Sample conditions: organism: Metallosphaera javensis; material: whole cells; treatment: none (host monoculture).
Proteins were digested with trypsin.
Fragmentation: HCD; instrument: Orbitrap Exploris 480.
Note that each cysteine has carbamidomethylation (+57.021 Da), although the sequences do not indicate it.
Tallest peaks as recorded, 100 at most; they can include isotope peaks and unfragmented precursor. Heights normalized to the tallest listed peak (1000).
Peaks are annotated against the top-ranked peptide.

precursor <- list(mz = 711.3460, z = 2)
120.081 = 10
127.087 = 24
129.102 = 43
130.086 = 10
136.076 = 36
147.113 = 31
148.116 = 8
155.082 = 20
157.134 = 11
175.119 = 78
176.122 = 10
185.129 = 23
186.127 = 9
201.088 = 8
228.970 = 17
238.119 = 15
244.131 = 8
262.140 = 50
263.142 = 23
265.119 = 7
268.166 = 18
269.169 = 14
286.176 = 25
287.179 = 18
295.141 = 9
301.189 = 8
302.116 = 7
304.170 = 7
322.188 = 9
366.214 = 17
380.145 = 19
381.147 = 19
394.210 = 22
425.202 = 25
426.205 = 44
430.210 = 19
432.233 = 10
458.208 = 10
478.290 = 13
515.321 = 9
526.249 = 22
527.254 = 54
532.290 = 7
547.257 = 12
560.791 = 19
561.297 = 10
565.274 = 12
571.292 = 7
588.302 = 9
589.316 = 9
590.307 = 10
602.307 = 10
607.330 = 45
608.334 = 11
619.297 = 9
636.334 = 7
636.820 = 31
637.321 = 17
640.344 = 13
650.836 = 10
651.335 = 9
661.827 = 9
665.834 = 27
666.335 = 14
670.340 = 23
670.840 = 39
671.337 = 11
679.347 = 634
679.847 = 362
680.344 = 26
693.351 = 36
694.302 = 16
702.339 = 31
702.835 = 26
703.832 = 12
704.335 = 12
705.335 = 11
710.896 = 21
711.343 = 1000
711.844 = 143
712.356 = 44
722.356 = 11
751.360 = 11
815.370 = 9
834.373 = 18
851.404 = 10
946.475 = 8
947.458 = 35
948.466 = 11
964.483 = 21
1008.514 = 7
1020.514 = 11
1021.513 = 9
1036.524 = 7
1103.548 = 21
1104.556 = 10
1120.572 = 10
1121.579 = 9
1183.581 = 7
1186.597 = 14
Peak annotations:
immonium F	120.081
a2	127.087
b2	155.082
y1	175.119
y1 iso1	176.122
b3-CH4SO	238.119
b4-CH4SO	295.141
b3	302.116
y2	322.188
b5-CH4SO	394.210
y6(2+)	426.205
a5	430.210
b5	458.208
y3	478.290
y9(2+)	560.791
y9(2+) iso1	561.297
b6	571.292
y4-H2O	589.316
y4-NH3	590.307
y4	607.330
y4 iso1	608.334
b7-CH4SO	636.334
precursor-CH4SO(2+)	679.347
precursor-CH4SO(2+) iso1	679.847
precursor-CH4SO(2+) iso2	680.344
precursor-H2O(2+)	702.339
precursor-H2O(2+) iso1	702.835
precursor(2+)	711.343
precursor(2+) iso1	711.844
y5	722.356
b8-CH4SO	751.360
b8	815.370
y6-NH3	834.373
y6	851.404
y7-H2O	946.475
y7-NH3	947.458
y7-NH3 iso1	948.466
y7	964.483
y9-NH3	1103.548
y9-NH3 iso1	1104.556
y9	1120.572
y9 iso1	1121.579
b11-CH4SO	1183.581
Peptide: GPM[+15.9949]GVIEDERFR, 99%
Molecular formula: C60H96N18O20S
Error: +0.4 ppm
Observed mass: 1420.677 Da
Order not shown by the fragments: G1-P2, G4-V5